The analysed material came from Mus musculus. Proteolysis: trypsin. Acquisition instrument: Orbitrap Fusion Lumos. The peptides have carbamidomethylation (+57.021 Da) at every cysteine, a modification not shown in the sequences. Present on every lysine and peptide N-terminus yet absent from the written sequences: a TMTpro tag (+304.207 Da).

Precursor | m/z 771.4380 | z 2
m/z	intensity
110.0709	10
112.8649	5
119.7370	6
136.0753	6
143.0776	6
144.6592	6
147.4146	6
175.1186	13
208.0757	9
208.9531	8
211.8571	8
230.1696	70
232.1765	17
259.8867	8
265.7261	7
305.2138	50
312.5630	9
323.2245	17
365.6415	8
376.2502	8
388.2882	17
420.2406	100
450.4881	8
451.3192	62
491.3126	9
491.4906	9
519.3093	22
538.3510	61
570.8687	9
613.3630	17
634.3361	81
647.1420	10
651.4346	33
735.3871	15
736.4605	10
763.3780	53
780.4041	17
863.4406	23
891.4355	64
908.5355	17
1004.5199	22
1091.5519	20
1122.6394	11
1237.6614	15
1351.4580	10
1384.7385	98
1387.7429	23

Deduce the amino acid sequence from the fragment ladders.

Given a precursor m/z of 771.4380 and a charge of 2+, the neutral mass equals 1540.861 Da.

y ions read from the C-terminal end; the starting point is water plus a proton (19.018):
y1 451.3192: +432.3014 = K(+304.21)
y2 538.3510: +87.0318 = S
y3 651.4346: +113.0836 = L/I
y5 908.5355: +257.1009 = possibly A + W, or C(+57.02) + P, or E + Q
y7 1122.6394: +214.1039 = possibly D + V
The whole peptide (MH+) lies 419.23 above the last y ion, matching D with the terminal +304.21

b series from the N-terminal end, starting value H+ (1.007):
b1 420.2406: +419.2333 = D with the terminal +304.21
b2 519.3093: +99.0687 = V
b3 634.3361: +115.0268 = D
b4 763.3780: +129.0419 = E
b5 891.4355: +128.0575 = Q
b6 1004.5199: +113.0844 = L/I
b7 1091.5519: +87.0320 = S
Step from the final b ion to the whole peptide (MH+ - H2O): 432.31 = K(+304.21)

Peptide matched to the spectrum: DVDEQLSK, computed mass 1540.859 Da. Caveat: nothing in these steps tells L from I.

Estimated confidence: firm
Fragment ions: 305.2138 tag ion, 420.2406 b1, 451.3192 y1, 491.3126 a2, 519.3093 b2, 538.3510 y2, 634.3361 b3, 651.4346 y3, 735.3871 a4, 763.3780 b4, 863.4406 a5, 891.4355 b5, 908.5355 y5, 1004.5199 b6, 1091.5519 b7, 1122.6394 y7